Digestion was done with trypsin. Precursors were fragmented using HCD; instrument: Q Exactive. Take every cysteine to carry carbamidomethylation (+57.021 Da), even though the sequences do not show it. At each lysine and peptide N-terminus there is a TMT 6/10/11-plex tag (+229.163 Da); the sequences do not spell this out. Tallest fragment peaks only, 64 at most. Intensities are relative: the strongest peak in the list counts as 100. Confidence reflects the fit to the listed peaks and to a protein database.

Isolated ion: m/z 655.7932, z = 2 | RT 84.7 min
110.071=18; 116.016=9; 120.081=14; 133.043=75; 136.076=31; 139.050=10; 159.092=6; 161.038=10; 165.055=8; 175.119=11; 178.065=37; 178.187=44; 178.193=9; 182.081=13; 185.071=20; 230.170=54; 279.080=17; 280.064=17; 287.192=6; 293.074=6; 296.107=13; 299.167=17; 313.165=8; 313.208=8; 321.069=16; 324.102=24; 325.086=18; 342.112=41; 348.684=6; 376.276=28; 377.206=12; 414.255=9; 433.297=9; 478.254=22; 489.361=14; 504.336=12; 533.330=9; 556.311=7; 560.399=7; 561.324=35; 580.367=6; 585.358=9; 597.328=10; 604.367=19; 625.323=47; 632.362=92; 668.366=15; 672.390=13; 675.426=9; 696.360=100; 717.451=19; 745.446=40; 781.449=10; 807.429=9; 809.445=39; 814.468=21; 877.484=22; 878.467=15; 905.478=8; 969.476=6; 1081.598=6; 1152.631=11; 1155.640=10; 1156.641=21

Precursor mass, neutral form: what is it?
M = (m/z − 1.00728) × 2 = 1309.572 Da.

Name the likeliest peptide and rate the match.
M(ox)TFALCCY [firm]

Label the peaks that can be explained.
F immonium 120.081 | C(cam) immonium 133.043 | Y immonium 136.076 | y1 182.081 | cleaved tag 230.170 | y2-H2O 324.102 | y2 342.112 | b1 377.206 | b2-CH4SO 414.255 | b2 478.254 | b3-CH4SO 561.324 | a3 597.328 | b3 625.323 | b4-CH4SO 632.362 | a4 668.366 | b4 696.360 | b5-CH4SO 745.446 | a5 781.449 | b5 809.445 | b6-CH4SO 905.478 | b6 969.476

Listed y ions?
y1 and y2.